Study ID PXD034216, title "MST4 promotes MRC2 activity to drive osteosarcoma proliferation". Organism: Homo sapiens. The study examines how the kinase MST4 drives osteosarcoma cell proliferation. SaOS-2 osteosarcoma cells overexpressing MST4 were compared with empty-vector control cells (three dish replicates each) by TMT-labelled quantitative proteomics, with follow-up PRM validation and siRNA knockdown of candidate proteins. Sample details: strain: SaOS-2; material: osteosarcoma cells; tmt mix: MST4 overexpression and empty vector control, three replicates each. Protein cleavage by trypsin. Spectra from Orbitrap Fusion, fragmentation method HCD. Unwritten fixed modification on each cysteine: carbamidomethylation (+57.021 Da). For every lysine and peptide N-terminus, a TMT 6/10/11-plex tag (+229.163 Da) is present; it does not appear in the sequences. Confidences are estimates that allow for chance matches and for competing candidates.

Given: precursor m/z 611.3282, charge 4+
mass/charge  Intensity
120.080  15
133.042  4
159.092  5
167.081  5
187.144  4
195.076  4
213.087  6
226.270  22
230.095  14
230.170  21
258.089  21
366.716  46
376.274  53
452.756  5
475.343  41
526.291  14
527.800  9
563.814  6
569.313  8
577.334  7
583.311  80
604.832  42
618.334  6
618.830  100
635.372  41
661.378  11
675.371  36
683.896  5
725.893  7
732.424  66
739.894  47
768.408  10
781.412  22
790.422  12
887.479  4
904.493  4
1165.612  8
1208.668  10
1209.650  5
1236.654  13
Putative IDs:
#1 EREFLFNAIETMPCVK (99%)
Modifications: only the fixed ones; Theoretical neutral mass: 2441.2853 Da; Mass error: -0.6 ppm; Explained intensity: 79%; From protein: Ribonucleoside-diphosphate reductase subunit M2 (RRM2, P31350); Protein positions: 189-204; Taxon: Homo sapiens; Observed mass: 2441.284 Da
Ions assigned:
  120.080 immonium F
  133.042 immonium C(cam)
  230.095 internal PC-CO
  230.170 tag ion
  258.089 internal PC
  366.716 y4++
  376.274 y1
  452.756 b5++
  475.343 y2
  526.291 b6++
  583.311 b7++
  618.830 b8++
  635.372 y3
  675.371 b9++
  732.424 y4
  739.894 b10++
  781.412 b11-H2O++
  790.422 b11++
  887.479 b5-NH3
  1165.612 b7
  1236.654 b8